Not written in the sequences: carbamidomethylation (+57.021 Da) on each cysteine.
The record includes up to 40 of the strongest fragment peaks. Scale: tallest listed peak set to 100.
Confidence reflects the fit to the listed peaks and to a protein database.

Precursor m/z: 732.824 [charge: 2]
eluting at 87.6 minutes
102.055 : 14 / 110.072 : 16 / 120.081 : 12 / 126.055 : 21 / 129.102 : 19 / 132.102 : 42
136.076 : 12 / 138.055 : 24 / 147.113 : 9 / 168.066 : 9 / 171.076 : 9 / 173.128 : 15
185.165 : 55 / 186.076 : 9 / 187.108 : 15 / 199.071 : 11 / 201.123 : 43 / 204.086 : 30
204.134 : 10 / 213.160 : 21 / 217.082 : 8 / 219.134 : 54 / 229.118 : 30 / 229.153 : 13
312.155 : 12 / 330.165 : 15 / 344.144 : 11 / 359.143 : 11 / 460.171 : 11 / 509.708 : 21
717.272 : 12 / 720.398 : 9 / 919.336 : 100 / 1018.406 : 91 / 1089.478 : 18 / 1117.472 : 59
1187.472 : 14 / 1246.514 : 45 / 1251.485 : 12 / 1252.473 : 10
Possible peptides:
  RDDSNESDVVESL (confidence 0.99)
Chemical formula: C57H93N17O28
Explained intensity: 62%
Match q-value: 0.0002
Protein match: Lon protease homolog, mitochondrial (LONP1, P36776)
Precursor neutral mass: 1463.633 Da
Order not fixed by the main ion series: R1-E6, S7-D8
Ions assigned: 919.34 [b8+]; 1018.41 [b9+]; 1117.47 [b10+]; 219.13 [y2+]; 1246.51 [b11+]; 201.12 [y2-H2O+]; 132.10 [y1+]; 229.12 [internal VE]; 509.71 [b9++]; 1089.48 [a10+]; 330.17 [y3-H2O+]; 102.06 [imm E]; 717.27 [b6+]; 460.17 [b8++]; 359.14 [b6++]; 199.07 [internal ES-H2O]; 217.08 [internal ES]

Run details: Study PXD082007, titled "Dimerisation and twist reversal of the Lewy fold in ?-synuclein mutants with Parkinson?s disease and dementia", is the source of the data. The origin of the sample is Homo sapiens. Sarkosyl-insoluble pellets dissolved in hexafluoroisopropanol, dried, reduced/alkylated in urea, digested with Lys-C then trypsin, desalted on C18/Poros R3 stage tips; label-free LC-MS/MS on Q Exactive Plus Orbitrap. Sample details: material: brain; extract: sarkosyl-insoluble fraction; method: label-free LC-MS/MS, Q Exactive Plus. The enzyme used for digestion was trypsin. Dissociation method: HCD.